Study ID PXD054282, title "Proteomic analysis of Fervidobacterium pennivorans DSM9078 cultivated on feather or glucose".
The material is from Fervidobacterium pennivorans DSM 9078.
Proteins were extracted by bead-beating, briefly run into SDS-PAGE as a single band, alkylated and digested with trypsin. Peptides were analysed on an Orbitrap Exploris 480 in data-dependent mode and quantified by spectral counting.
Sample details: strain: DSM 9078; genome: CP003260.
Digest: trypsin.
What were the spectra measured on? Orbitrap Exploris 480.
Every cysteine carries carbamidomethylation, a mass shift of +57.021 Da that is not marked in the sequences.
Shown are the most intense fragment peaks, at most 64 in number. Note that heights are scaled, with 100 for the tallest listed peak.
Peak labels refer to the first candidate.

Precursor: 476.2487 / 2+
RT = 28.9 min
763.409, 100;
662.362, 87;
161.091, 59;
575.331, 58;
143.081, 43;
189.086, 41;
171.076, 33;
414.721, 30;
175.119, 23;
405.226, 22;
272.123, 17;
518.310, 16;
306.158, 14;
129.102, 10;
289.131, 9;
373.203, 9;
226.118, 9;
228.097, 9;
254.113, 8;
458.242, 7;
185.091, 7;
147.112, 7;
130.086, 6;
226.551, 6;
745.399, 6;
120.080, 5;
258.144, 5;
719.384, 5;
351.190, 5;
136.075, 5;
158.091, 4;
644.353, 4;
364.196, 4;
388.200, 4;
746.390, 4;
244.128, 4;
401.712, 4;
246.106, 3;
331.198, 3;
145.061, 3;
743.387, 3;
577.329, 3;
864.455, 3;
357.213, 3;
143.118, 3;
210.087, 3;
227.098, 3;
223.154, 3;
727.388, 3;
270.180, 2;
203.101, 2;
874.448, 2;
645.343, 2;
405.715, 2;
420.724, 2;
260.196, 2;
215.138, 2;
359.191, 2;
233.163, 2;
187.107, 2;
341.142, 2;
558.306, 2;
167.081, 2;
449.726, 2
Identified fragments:
763.41: y7
662.36: y6
161.09: a2
575.33: y5
189.09: b2
171.08: b2-H2O
175.12: y1
405.23: y3
272.12: b3-H2O
518.31: y4
306.16: y2
289.13: y2-NH3
373.20: y7-H2O²⁺
228.10: int. TSG-H2O
185.09: int. TT-H2O
745.40: y7-H2O
258.14: int. SGL
158.09: y1-NH3
644.35: y6-H2O
388.20: y3-NH3
746.39: y7-NH3
246.11: int. TSG
145.06: int. SG
864.46: y8
357.21: int. SGLV
270.18: int. GLV
203.10: int. TT
359.19: int. TSGL
558.31: y5-NH3
Candidate: STTSGLVMR [99%]
Mods: none | Elemental formula: C38H70N12O14S | Precursor error: -2.8 ppm | Explained intensity: 73% | Backbone bonds with an ion: 8 of 8 | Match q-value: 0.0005 | Species: Fervidobacterium pennivorans